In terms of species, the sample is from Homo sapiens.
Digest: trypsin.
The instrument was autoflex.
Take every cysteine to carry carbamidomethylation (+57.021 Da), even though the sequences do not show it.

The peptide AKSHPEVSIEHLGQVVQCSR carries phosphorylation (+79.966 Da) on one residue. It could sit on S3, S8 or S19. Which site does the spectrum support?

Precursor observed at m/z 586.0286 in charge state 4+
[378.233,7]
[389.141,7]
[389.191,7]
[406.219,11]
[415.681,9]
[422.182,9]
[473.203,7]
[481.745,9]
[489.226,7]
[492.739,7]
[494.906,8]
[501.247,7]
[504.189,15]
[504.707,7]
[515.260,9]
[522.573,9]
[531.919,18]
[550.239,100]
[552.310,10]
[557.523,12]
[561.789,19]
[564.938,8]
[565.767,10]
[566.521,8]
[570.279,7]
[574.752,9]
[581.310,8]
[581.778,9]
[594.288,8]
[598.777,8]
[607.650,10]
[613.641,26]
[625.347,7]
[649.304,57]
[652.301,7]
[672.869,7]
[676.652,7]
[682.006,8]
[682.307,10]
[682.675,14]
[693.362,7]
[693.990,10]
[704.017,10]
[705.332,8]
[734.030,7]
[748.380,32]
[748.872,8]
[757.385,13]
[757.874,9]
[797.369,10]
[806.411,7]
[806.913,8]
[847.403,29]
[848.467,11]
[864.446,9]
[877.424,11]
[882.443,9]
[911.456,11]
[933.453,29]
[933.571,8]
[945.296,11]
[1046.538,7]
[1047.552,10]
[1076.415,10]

S3 accounts for b4 at 504.189 and y14²⁺ at 806.411, which S8 cannot do. It is S3, and not S19, that fits y4 at 550.239, y5 at 649.304 and y8 at 933.453. Position of the modification: S3. Written out: AKS(ph)HPEVSIEHLGQVVQCSR.

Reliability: 90%
Other contenders: AKSHPEVS(ph)IEHLGQVVQCSR [5%]
Fragment assignments for the leading candidate: y3 +CSR (422.182) | y4 +Q (550.239) | y5 +V (649.304) | y6 +V (748.380) | y8 +GQ (933.453) | y9 +L (1046.538) | y14²⁺ (806.411) | b4 (504.189) | b13³⁺ (489.226) | b14²⁺ +Q (797.369) | b14³⁺ (531.919) | b15³⁺ +V (564.938) | b18³⁺ +VQC (693.990) | y9-NH3²⁺ (515.260) | b4-H3PO4 (406.219) | precursor-NH3⁴⁺ (581.778) | y14²⁺ iso1 (806.913)